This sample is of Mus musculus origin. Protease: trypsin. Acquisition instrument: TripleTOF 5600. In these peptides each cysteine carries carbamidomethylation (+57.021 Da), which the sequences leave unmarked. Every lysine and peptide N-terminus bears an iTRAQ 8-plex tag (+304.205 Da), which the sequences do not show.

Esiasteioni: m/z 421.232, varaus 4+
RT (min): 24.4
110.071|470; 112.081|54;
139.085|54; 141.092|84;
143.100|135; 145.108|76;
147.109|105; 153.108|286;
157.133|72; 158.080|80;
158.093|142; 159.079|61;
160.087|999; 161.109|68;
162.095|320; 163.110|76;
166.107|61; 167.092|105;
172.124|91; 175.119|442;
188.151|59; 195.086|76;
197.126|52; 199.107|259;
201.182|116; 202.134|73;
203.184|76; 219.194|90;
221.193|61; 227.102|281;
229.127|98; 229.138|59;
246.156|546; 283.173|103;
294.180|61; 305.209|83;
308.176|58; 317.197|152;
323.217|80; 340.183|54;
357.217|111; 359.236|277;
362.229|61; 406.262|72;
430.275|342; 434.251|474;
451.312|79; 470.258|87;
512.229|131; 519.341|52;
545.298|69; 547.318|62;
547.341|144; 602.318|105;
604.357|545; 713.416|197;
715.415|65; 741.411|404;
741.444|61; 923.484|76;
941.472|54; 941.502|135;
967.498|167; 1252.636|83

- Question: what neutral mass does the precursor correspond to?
  Using (m/z − 1.00728) × 4, the mass is 1680.899 Da.

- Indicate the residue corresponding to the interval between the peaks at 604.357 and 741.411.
  The two peaks differ by 137.054; this matches histidine (H), residue mass 137.059.

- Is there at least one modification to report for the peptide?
  The answer is no.

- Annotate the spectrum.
  175.119,y1 +R
246.156,y2 +A
359.236,y3 +I
430.275,y4 +A
545.298,y5 +D
602.318,y6 +G
715.415,y7 +I
941.502,y9 +PE
434.251,b1 +E
547.341,b2 +L
604.357,b3 +G
741.411,b4 +H
967.498,b6 +PE
1252.636,b9 +IGD
158.093,y1-17
229.127,y2-17
923.484,y9-18
406.262,a1
519.341,a2
713.416,a4
167.092,int GH-28
195.086,int GH
199.107,int PE-28
227.102,int PE
340.183,int PEI
512.229,int PEIGD
110.071,immonium H
305.209,cleaved tag

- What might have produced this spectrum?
  ELGHPEIGDAIAR (prob. 0.99)

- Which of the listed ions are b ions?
  b1, b2, b3, b4, b6 and b9.

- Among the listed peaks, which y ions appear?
  y1, y2, y3, y4, y5, y6, y7 and y9.

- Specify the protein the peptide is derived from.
  Farnesyl pyrophosphate synthase (Fdps, Q920E5), residues 32 to 44.

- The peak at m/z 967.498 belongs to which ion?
  The annotation at m/z 967.498 is b6, which stands for the first 6 residues (ELGHPE), charge 1+.